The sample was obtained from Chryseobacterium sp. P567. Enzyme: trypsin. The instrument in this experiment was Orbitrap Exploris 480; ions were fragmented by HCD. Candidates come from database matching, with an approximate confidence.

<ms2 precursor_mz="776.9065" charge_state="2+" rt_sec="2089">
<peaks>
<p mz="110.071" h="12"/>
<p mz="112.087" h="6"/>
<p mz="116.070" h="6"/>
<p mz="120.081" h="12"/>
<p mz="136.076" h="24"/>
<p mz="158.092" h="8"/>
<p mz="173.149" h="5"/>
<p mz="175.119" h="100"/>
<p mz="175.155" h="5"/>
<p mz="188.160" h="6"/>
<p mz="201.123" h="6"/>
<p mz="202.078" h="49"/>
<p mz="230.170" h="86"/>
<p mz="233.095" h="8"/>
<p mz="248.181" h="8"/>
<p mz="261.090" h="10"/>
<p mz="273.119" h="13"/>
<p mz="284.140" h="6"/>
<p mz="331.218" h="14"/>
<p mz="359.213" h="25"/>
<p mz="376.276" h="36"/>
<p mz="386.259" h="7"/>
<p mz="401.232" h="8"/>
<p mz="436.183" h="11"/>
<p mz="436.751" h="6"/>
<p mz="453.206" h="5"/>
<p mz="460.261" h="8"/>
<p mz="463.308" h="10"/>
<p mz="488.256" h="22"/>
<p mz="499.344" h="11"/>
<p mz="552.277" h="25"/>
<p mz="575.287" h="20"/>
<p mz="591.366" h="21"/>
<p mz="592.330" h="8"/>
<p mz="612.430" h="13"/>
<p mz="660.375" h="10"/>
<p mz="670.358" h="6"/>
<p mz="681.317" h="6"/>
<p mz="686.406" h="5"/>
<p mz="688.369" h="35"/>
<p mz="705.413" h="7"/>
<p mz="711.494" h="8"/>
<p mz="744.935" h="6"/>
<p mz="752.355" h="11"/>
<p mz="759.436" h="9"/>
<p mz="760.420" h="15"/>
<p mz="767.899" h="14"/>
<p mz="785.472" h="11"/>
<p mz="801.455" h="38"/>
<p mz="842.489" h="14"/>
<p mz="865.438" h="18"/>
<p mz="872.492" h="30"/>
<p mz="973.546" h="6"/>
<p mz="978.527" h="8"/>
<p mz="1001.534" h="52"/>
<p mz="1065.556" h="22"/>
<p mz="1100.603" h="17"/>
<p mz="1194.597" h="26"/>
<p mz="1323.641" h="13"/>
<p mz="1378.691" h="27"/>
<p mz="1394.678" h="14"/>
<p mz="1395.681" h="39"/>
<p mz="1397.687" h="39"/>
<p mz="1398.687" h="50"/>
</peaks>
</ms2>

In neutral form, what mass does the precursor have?
Neutral mass: 1551.798 Da; formula: (m/z − 1.00728) × 2.

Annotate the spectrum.
y1+ +R (175.119); y3+ +YD (453.206); y4+ +V (552.277); y5+ +E (681.317); y6+ +A (752.355); y7+ +L (865.438); y8+ +I (978.527); y9+ +S (1065.556); y10+ +E (1194.597); b1+ +(tmt)-E (359.213); b2+ +E (488.256); b3+ +S (575.287); b4+ +I (688.369); b5+ +L (801.455); b6+ +A (872.492); b7+ +E (1001.534); b8+ +V (1100.603); b10+ +YD (1378.691); y1-NH3+ (158.092); y2-NH3+ (273.119); y3-NH3+ (436.183); b4-H2O+ (670.358); a1+ (331.218); a2+ (460.261); a4+ (660.375); a7+ (973.546); p-H2O++ (767.899); int(SI) (201.123); Imm-R-NH3 (112.087); Imm-Y (136.076); whole tag (230.170)

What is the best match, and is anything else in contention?
(tmt)-EESILAEVYDR
Confidence: 99%

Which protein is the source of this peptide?
Uncharacterized protein (EG352_14960, A0AAD1DX57, Chryseobacterium indologenes), residues 318 to 328; the same sequence is also encoded elsewhere (other genes: 1).

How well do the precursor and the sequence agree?
The deviation from the calculated m/z of 776.9064 is +0.1 ppm.

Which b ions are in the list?
b1, b2, b3, b4, b5, b6, b7, b8 and b10.

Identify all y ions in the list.
y1, y3, y4, y5, y6, y7, y8, y9 and y10.